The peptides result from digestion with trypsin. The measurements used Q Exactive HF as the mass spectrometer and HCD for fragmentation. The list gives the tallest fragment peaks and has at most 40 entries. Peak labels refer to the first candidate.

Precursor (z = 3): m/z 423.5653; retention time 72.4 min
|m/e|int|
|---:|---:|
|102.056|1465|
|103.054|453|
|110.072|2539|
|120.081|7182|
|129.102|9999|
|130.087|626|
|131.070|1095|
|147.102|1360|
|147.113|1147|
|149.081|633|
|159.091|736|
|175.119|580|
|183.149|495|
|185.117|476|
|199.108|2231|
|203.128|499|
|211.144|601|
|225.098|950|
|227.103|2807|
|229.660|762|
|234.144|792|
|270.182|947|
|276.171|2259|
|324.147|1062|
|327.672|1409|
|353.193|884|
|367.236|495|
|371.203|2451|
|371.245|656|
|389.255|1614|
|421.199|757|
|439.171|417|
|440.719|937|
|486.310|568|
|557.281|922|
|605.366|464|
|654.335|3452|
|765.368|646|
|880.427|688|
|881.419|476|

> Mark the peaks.
y1-H2O (129.10); F immonium (120.08); y5 (654.34); internal PE (227.10); H immonium (110.07); y3 (371.20); b2 (276.17); internal PE-CO (199.11); b3 (389.26); E immonium (102.06); y5++ (327.67); y1 (147.11); internal WH (324.15); internal HS (225.10); y7++ (440.72); y4 (557.28); y3-H2O (353.19); y2 (234.14); internal PWH (421.20); W immonium (159.09); y7 (880.43); b3-H2O (371.25); y6-H2O (765.37); y1-NH3 (130.09); internal LP (211.14); b4 (486.31); internal LP-CO (183.15)

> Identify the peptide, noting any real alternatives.
- FKLPEPWHSK (confidence 99%)

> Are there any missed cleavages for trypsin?
1 found, after K2.

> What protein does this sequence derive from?
Dynein axonemal heavy chain 7 (CHLRE_05g244250v5, A0A2K3DSC5), residues 3645 to 3654.